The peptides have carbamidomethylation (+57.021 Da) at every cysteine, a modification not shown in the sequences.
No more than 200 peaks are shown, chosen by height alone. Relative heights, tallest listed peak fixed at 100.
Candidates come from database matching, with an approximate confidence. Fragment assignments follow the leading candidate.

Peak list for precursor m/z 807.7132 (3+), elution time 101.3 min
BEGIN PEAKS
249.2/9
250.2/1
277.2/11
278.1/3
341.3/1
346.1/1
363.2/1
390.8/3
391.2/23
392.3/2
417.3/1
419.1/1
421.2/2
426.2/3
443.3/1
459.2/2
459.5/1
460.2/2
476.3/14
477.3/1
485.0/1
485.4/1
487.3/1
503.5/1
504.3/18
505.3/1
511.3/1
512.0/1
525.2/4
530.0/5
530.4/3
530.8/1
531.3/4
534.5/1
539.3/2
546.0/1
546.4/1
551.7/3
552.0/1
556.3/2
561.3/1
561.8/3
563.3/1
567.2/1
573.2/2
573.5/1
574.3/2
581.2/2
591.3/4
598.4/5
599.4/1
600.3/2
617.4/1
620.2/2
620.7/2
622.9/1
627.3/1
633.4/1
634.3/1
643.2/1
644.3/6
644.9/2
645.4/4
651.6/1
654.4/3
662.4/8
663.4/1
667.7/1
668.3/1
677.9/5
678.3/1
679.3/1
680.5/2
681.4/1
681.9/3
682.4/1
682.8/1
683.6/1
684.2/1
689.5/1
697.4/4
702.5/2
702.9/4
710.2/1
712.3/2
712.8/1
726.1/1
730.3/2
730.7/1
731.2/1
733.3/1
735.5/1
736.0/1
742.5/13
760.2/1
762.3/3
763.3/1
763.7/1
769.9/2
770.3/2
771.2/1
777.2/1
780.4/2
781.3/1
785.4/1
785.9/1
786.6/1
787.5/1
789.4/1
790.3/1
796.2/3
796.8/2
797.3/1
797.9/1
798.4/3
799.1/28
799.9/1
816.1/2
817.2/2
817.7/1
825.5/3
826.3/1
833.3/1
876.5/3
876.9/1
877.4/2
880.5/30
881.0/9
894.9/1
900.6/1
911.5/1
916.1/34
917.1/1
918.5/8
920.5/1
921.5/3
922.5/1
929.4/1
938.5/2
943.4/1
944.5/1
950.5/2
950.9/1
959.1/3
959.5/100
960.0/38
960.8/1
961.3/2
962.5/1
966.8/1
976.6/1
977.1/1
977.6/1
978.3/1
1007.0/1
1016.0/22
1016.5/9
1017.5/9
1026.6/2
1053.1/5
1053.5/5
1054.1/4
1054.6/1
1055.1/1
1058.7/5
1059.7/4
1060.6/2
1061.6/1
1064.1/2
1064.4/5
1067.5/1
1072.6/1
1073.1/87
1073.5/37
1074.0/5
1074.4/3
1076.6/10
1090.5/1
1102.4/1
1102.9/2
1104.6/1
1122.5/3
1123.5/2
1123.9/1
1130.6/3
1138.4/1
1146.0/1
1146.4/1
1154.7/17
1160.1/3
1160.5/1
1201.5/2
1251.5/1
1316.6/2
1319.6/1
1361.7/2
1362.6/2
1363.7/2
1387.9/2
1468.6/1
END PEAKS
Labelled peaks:
249.2: a2
277.2: b2
391.2: b3
392.3: b3 isotope
476.3: a4
504.3: b4
505.3: b4 isotope
574.3: b5-NH3
591.3: b5
644.3: b6-H2O
662.4: b6
663.4: b6 isotope
742.5: y13 2+
762.3: y6
763.3: y6 isotope
799.1: y14 2+
825.5: b7
826.3: b7 isotope
880.5: y15 2+
916.1: y16 2+
921.5: b8-NH3
922.5: b8-NH3 isotope
938.5: b8
959.5: y17 2+
1016.0: y18 2+
1073.1: y19 2+
1154.7: y20 2+
Likeliest peptide: IYNISAYLEDHPGGEEVLMDR - 99%
PTMs: none; Chemical formula: C106H161N27O36S; Calculated mass: 2420.1318 Da; Precursor error: -5.8 ppm; Share of listed intensity explained: 52%; From protein: Cytochrome b5 heme-binding domain-containing protein (AB1Y20_009798, A0AB34K5K5); Position in protein: 38-58; Taxon: Prymnesium parvum; Observed mass: 2420.118 Da; Order not fixed by the main ion series: E9-E15, E16-R21

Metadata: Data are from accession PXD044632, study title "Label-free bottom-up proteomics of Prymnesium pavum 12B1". The biological source of the sample is Prymnesium parvum. Sample conditions: strain: 12B1; material: lyophilized cell pellet; extract: tryptic peptides (urea/SDS lysate). Proteolysis was carried out with trypsin. Peptides were fragmented with CID and the spectra were recorded on Orbitrap Fusion. MS2 resolution: low (0.5 m/z tolerance).